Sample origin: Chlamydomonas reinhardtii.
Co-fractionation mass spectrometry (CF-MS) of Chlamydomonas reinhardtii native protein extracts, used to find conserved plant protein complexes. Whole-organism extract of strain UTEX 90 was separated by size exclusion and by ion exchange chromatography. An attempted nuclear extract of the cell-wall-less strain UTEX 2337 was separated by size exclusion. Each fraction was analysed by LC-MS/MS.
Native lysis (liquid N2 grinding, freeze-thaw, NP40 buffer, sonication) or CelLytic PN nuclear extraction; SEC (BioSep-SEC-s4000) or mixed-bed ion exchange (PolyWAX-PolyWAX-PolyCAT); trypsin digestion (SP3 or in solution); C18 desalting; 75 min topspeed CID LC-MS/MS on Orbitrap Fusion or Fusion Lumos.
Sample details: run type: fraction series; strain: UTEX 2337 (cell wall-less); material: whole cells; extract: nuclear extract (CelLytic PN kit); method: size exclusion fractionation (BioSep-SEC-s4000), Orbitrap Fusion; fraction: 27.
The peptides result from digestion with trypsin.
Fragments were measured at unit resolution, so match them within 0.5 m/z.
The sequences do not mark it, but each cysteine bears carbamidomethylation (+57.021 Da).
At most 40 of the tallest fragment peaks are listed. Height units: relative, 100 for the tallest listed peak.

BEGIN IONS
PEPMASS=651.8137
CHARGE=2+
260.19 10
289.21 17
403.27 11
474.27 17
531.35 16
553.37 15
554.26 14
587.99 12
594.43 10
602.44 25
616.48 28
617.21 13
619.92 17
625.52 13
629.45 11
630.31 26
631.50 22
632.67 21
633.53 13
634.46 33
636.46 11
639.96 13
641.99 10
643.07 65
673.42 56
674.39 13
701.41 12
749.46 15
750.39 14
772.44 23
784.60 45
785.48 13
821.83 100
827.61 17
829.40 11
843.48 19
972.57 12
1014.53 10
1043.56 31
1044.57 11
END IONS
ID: MQAEAVAQNANR, 0.99
Mods: none
Elemental formula: C51H87N19O19S
Theoretical neutral mass: 1301.6146 Da
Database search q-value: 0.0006
Source protein: Nucleoporin Nup54 alpha-helical domain-containing protein (CHLRE_12g542950v5, A0A2K3D6R8)
Location: 276-287
Organism: Chlamydomonas reinhardtii
Measured neutral mass: 1301.613 Da
Interpreted peaks:
260.19,b2
289.21,y2
474.27,y4
531.35,b5
602.44,y5
630.31,b6
643.07,prec-18^2+
673.42,y6
674.39,y6 iso1
701.41,b7
772.44,y7
829.40,b8
843.48,y8
972.57,y9
1014.53,b10
1043.56,y10
1044.57,y10 iso1